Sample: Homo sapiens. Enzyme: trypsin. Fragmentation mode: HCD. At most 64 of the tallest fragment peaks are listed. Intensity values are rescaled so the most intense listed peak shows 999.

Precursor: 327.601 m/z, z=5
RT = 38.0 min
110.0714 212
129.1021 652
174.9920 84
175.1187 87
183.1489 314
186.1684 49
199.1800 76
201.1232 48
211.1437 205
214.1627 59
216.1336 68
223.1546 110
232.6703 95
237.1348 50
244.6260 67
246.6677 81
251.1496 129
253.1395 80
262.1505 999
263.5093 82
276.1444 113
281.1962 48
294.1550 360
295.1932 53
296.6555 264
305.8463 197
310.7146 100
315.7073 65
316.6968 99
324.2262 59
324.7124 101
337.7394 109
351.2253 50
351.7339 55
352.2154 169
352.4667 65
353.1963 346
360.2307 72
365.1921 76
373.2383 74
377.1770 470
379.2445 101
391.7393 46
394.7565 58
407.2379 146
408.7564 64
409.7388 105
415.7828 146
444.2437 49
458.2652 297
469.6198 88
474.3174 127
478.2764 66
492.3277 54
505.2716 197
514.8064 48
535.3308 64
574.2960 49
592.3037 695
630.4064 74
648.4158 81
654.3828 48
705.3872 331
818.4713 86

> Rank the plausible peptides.
AGVHIKLPLLSKDSR
Assignment confidence: very high, 99%

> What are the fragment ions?
- y2, 262.1505
- y5, 592.3037
- y3, 377.1770
- GVH internal, 294.1550
- y6^2, 353.1963
- y6, 705.3872
- LP-28 internal, 183.1489
- y8^2, 458.2652
- y5^2, 296.6555
- imm. H, 110.0714
- LP internal, 211.1437
- y8^3, 305.8463
- y4, 505.2716
- GVHI internal, 407.2379
- HI internal, 251.1496
- HI-28 internal, 223.1546
- y7^2, 409.7388
- HIK internal, 379.2445
- y12^3, 469.6198
- y1, 175.1187
- y7, 818.4713
- y4^2, 253.1395
- b4, 365.1921
- b7^2, 360.2307
- SK internal, 216.1336
- y4-17^2, 244.6260
- b5, 478.2764
- b8^2, 408.7564
- LPL internal, 324.2262
- HIKL internal, 492.3277
- b7-18^2, 351.2253
- VH internal, 237.1348
- LSKD internal, 444.2437
- y5-18, 574.2960
- PLLSKD internal, 654.3828
- LS internal, 201.1232
- y9^2, 514.8064